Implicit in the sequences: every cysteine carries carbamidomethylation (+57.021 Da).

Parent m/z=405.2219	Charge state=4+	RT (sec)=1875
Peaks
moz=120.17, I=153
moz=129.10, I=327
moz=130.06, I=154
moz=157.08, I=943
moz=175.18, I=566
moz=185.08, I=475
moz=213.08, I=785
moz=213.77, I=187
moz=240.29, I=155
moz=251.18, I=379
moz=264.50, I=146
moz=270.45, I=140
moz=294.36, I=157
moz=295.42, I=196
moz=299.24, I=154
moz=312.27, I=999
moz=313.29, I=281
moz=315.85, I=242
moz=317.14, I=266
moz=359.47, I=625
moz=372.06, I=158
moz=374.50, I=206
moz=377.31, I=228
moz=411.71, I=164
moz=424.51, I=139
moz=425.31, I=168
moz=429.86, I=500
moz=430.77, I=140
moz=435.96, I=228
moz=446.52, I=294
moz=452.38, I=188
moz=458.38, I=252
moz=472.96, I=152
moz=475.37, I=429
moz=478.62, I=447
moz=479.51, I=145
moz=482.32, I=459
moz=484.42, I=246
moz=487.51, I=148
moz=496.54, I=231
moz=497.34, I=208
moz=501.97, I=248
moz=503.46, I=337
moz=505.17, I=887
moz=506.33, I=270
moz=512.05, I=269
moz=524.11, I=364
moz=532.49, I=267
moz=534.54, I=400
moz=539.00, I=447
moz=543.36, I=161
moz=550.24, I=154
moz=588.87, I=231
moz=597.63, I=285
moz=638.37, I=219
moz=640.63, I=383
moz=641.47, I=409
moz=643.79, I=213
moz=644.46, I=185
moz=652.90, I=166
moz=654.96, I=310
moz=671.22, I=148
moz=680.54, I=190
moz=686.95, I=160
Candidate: AIKELGDHITN[Deamidated]LHR
Certainty: 0.75
Next best: none
Measured neutral mass: 1616.858 Da
Matched peaks:
y1: 175.18
b2: 185.08
y2: 312.27
y3: 425.31
y7²⁺: 446.52
b13³⁺: 482.32
y9²⁺: 532.49
b11²⁺: 597.63
y5: 641.47

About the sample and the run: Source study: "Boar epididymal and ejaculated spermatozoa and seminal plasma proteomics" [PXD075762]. Species of origin: Sus scrofa domesticus. Proteolysis was carried out with trypsin. Precursors were fragmented using CID; instrument: LTQ Orbitrap Velos. Expect fragment mass errors of up to 0.5 m/z.